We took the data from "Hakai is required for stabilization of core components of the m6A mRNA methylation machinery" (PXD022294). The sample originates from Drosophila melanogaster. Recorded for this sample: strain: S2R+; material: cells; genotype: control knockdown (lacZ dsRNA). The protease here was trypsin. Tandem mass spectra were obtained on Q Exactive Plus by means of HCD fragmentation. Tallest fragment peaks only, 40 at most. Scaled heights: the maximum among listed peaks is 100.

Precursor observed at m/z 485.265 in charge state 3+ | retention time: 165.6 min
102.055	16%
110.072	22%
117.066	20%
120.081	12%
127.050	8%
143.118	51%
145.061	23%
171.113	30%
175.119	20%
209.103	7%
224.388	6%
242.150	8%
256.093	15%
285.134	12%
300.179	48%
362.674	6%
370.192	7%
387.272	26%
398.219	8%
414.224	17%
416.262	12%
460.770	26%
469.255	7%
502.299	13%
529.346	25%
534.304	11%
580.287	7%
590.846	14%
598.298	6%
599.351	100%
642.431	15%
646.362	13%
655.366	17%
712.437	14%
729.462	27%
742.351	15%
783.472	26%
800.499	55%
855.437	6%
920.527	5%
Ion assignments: [(175.119, "y1"), (387.272, "y3"), (502.299, "y4"), (599.351, "y5"), (300.179, "y5²⁺"), (712.437, "y6"), (783.472, "y7"), (920.527, "y8"), (460.770, "y8²⁺"), (534.304, "y9²⁺"), (590.846, "y10²⁺"), (655.366, "y11²⁺"), (145.061, "b2"), (742.351, "b7"), (855.437, "b8"), (646.362, "y11-H2O²⁺"), (127.050, "b2-H2O"), (256.093, "b3-H2O"), (362.674, "b7-H2O²⁺"), (117.066, "a2"), (209.103, "internal-HA"), (285.134, "internal-FH"), (398.219, "internal-LFH"), (469.255, "internal-LFHA"), (102.055, "immonium E"), (110.072, "immonium H"), (120.081, "immonium F")]
Candidate peptides:
  GSELFHAIPDLVR: 99%
Elemental formula: C66H104N18O19
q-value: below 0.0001
Protein's organism: Drosophila melanogaster
Measured neutral mass: 1452.773 Da
Residues whose order the peaks leave open: G1-S2, L11-V12
Probably co-isolated: GIASLLQLR [z=2] - b2 171.113, b3 242.150, y3 416.262, y4 529.346, y5 642.431, y6 729.462, y7 800.499